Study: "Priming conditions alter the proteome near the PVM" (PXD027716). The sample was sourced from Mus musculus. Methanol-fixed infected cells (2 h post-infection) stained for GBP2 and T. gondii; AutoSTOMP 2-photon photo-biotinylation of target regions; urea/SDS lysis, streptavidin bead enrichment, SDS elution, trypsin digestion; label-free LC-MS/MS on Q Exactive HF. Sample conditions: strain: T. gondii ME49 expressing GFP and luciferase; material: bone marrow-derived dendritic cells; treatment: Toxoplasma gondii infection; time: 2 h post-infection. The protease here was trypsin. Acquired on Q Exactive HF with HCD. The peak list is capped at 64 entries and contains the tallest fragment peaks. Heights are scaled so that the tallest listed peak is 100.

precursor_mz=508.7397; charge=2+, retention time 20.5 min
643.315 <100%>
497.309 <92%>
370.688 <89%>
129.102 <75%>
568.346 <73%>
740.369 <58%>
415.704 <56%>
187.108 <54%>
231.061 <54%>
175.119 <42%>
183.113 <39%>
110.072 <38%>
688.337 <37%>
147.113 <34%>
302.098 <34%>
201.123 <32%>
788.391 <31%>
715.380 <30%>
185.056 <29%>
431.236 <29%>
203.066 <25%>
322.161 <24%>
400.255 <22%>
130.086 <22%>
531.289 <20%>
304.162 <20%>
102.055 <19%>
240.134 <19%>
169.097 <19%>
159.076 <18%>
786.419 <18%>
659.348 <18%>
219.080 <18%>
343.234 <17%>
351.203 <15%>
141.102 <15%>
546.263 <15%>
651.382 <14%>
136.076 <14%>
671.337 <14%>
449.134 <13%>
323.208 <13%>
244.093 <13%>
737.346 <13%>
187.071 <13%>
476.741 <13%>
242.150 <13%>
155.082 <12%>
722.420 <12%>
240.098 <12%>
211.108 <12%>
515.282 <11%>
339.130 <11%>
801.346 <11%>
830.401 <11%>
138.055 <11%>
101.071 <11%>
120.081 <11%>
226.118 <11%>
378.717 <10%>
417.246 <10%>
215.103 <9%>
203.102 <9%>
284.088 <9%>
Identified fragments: 147.113 -> y1 +K, 343.234 -> y3 +PV, 400.255 -> y4 +G, 497.309 -> y5 +P, 568.346 -> y6 +A, 715.380 -> y7 +M[Oxidation], 786.419 -> y8 +A, 231.061 -> b2 +DD, 302.098 -> b3 +A, 449.134 -> b4 +M[Oxidation], 129.102 -> y1-H2O, 130.086 -> y1-NH3, 651.382 -> y7-CH4SO, 722.420 -> y8-CH4SO, 284.088 -> b3-H2O, 203.066 -> a2, 476.741 -> prec-CH4SO²⁺, 226.118 -> APG internal, 351.203 -> PGPV internal
Rank 1: DDAM[Oxidation]APGPVK
Assignment confidence: 99%
Elemental formula: C42H69N11O16S
Theoretical neutral mass: 1015.4644 Da
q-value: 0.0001
Source protein: Protein diaphanous homolog 1 (Diaph1, O08808)
Taxon: Mus musculus
Observed mass: 1015.465 Da